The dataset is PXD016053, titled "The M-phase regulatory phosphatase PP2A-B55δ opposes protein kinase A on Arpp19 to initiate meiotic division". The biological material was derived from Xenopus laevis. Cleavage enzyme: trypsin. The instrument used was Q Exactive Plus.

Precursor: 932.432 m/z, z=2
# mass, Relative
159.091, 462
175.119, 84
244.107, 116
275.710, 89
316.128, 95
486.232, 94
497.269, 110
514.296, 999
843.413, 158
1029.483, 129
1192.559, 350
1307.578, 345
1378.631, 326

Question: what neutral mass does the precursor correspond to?
M = (m/z − 1.00728) × 2 = 1862.849 Da.

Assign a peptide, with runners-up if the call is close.
LGWEADYWDVDPLER
Match probability: 99%

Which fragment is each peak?
159.091 -> imm W, 175.119 -> y(1), 244.107 -> internal-GW, 316.128 -> internal-WE, 486.232 -> b(4), 497.269 -> y(4)-NH3, 514.296 -> y(4), 843.413 -> y(7), 1029.483 -> y(8), 1192.559 -> y(9), 1307.578 -> y(10), 1378.631 -> y(11)

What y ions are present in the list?
y1, y4, y7, y8, y9, y10 and y11.

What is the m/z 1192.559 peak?
The ion y(9) accounts for m/z 1192.559: the last 9 residues (YWDVDPLER), charge 1+.

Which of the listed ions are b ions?
b4.